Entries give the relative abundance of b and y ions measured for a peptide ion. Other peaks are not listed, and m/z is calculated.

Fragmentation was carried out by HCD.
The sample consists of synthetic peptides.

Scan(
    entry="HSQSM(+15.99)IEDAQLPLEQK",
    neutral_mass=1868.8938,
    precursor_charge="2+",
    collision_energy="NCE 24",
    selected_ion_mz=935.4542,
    ms2={147.113: (6, "y1"), 225.098: (25, "b2"), 275.171: (22, "y2"), 353.157: (5, "b3"), 404.214: (11, "y3"), 440.189: (4, "b4"), 517.298: (3, "y4"), 587.224: (7, "b5"), 614.351: (100, "y5"), 700.308: (11, "b6"), 727.435: (16, "y6"), 759.379: (2, "y13^2"), 823.409: (2, "y14^2"), 829.351: (10, "b7"), 855.493: (5, "y7"), 866.925: (8, "y15^2"), 944.378: (19, "b8"), 1015.415: (9, "b9"), 1041.557: (12, "y9"), 1143.474: (21, "b10"), 1170.600: (15, "y10"), 1256.558: (71, "b11"), 1283.684: (7, "y11"), 1466.694: (5, "b13"), 1517.752: (8, "y13"), 1595.737: (13, "b14"), 1645.810: (6, "y14"), 1723.796: (3, "b15"), 1732.842: (3, "y15")}
)

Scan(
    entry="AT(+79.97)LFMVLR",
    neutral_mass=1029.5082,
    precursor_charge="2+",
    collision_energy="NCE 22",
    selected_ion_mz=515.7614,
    ms2={175.119: (8, "y1"), 253.058: (20, "b2"), 288.203: (22, "y2"), 387.271: (24, "y3"), 389.736: (8, "y6^2"), 513.211: (11, "b4"), 518.312: (68, "y4"), 665.380: (100, "y5"), 778.464: (48, "y6")}
)

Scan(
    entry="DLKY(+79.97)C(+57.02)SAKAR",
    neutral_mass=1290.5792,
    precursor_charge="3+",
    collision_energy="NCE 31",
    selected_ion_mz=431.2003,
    ms2={175.119: (9, "y1"), 187.629: (2, "y3^2"), 223.148: (3, "y4^2"), 229.118: (3, "b2"), 246.156: (15, "y2"), 266.664: (2, "y5^2"), 346.679: (6, "y6^2"), 374.251: (21, "y3"), 445.288: (14, "y4"), 468.194: (42, "y7^2"), 523.722: (21, "b8^2"), 532.241: (100, "y8^2"), 532.320: (14, "y5"), 588.783: (6, "y9^2"), 600.243: (3, "b4"), 692.351: (11, "y6"), 847.306: (1, "b6"), 918.343: (1, "b7"), 935.380: (10, "y7")}
)

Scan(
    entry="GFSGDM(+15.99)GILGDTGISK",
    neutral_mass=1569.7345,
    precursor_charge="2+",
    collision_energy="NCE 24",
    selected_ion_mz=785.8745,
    ms2={147.113: (6, "y1"), 205.097: (10, "b2"), 234.145: (36, "y2"), 292.129: (9, "b3"), 347.229: (4, "y3"), 349.151: (1, "b4"), 404.250: (11, "y4"), 464.178: (8, "b5"), 505.298: (24, "y5"), 554.289: (5, "y11^2"), 611.213: (9, "b6"), 611.803: (2, "y12^2"), 620.325: (10, "y6"), 640.314: (10, "y13^2"), 668.234: (4, "b7"), 677.346: (83, "y7"), 683.830: (60, "y14^2"), 757.364: (5, "y15^2"), 781.319: (24, "b8"), 790.430: (100, "y8"), 894.403: (15, "b9"), 903.515: (10, "y9"), 951.424: (2, "b10"), 960.536: (35, "y10"), 1066.451: (5, "b11"), 1107.571: (15, "y11"), 1167.499: (2, "b12"), 1222.598: (6, "y12"), 1224.520: (1, "b13"), 1279.620: (10, "y13"), 1337.604: (8, "b14"), 1366.652: (9, "y14"), 1424.636: (1, "b15")}
)

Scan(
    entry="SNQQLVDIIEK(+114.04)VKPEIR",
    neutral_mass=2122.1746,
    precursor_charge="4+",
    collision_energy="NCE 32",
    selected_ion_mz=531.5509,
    ms2={175.119: (7, "y1"), 202.082: (8, "b2"), 257.653: (1, "y4^2"), 288.203: (19, "y2"), 330.141: (8, "b3"), 409.247: (5, "y9^3"), 417.246: (1, "y3"), 446.942: (1, "y10^3"), 458.199: (27, "b4"), 492.303: (15, "y7^2"), 514.298: (42, "y4"), 556.825: (50, "y8^2"), 571.283: (33, "b5"), 613.367: (75, "y9^2"), 642.393: (19, "y5"), 669.909: (26, "y10^2"), 727.422: (100, "y11^2"), 741.462: (16, "y6"), 776.956: (16, "y12^2"), 785.379: (9, "b7"), 833.499: (4, "y13^2"), 898.463: (2, "b8"), 983.600: (6, "y7"), 1112.642: (8, "y8"), 1225.726: (3, "y9")}
)

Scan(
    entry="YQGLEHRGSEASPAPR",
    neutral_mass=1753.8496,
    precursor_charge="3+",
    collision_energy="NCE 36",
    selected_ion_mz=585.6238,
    ms2={175.119: (5, "y1"), 220.634: (2, "y4^2"), 272.172: (4, "y2"), 292.129: (10, "b2"), 349.151: (6, "b3"), 440.262: (13, "y4"), 514.268: (4, "y10^2"), 527.294: (5, "y5"), 582.797: (32, "y11^2"), 598.331: (8, "y6"), 647.318: (17, "y12^2"), 703.860: (7, "y13^2"), 727.373: (2, "y7"), 732.371: (100, "y14^2"), 796.400: (15, "y15^2"), 871.427: (10, "y9"), 1164.587: (2, "y11")}
)

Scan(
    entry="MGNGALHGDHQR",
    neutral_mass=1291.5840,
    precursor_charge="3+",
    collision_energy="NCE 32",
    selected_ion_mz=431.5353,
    ms2={175.119: (35, "y1"), 189.069: (13, "b2"), 303.178: (13, "y2"), 375.176: (82, "y6^2"), 431.718: (16, "y7^2"), 440.236: (99, "y3"), 467.236: (13, "y8^2"), 495.747: (28, "y9^2"), 544.255: (7, "b6"), 552.768: (19, "y10^2"), 555.263: (15, "y4"), 581.279: (71, "y11^2"), 612.285: (100, "y5"), 749.344: (81, "y6"), 862.428: (25, "y7"), 933.465: (7, "y8")}
)

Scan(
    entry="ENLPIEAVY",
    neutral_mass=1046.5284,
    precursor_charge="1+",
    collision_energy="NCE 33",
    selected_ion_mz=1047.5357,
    ms2={182.081: (10, "y1"), 244.093: (100, "b2"), 281.150: (10, "y2"), 357.177: (66, "b3"), 454.230: (29, "b4"), 567.314: (16, "b5"), 691.366: (53, "y6"), 696.356: (22, "b6"), 767.393: (89, "b7"), 804.450: (9, "y7"), 866.462: (39, "b8")}
)

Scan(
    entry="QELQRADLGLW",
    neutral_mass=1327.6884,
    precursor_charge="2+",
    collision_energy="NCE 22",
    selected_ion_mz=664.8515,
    ms2={205.097: (100, "y1"), 258.108: (13, "b2"), 318.181: (23, "y2"), 371.193: (7, "b3"), 375.203: (15, "y3"), 421.212: (2, "b7^2"), 477.754: (3, "b8^2"), 488.287: (9, "y4"), 499.251: (2, "b4"), 506.265: (53, "b9^2"), 536.301: (1, "y9^2"), 562.807: (69, "b10^2"), 603.314: (2, "y5"), 655.352: (7, "b5"), 674.351: (3, "y6"), 726.389: (5, "b6"), 830.452: (8, "y7"), 841.416: (12, "b7"), 954.500: (24, "b8"), 958.510: (10, "y8"), 1011.522: (34, "b9"), 1071.595: (15, "y9"), 1124.606: (57, "b10"), 1200.637: (2, "y10")}
)

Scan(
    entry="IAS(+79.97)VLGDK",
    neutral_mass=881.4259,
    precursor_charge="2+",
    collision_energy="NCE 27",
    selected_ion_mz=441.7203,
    ms2={147.113: (44, "y1"), 185.128: (74, "b2"), 262.140: (11, "y2"), 319.161: (66, "y3"), 352.127: (13, "b3"), 385.178: (6, "y7^2"), 432.245: (70, "y4"), 531.314: (30, "y5"), 698.312: (100, "y6"), 769.349: (73, "y7")}
)

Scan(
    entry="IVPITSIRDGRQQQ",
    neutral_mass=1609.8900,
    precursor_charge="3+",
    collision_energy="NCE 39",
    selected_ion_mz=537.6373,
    ms2={147.076: (7, "y1"), 213.160: (13, "b2"), 275.135: (1, "y2"), 444.226: (1, "y7^2"), 500.768: (2, "y8^2"), 544.284: (7, "y9^2"), 594.808: (94, "y10^2"), 616.316: (17, "y5"), 651.350: (62, "y11^2"), 699.876: (100, "y12^2"), 731.343: (7, "y6"), 749.410: (2, "y13^2")}
)

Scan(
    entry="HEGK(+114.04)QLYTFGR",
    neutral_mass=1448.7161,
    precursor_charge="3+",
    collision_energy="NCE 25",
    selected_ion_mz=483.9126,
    ms2={175.119: (2, "y1"), 232.140: (4, "y2"), 240.632: (2, "y4^2"), 267.109: (8, "b2"), 283.638: (6, "b4^2"), 322.164: (5, "y5^2"), 324.130: (1, "b3"), 347.667: (15, "b5^2"), 379.209: (23, "y3"), 404.209: (27, "b6^2"), 442.735: (1, "y7^2"), 480.257: (88, "y4"), 485.741: (15, "b7^2"), 536.265: (4, "b8^2"), 566.268: (6, "b4"), 592.315: (2, "y9^2"), 643.320: (100, "y5"), 656.836: (2, "y10^2"), 694.327: (16, "b5"), 756.404: (31, "y6"), 807.411: (12, "b6"), 884.462: (4, "y7"), 970.474: (2, "b7")}
)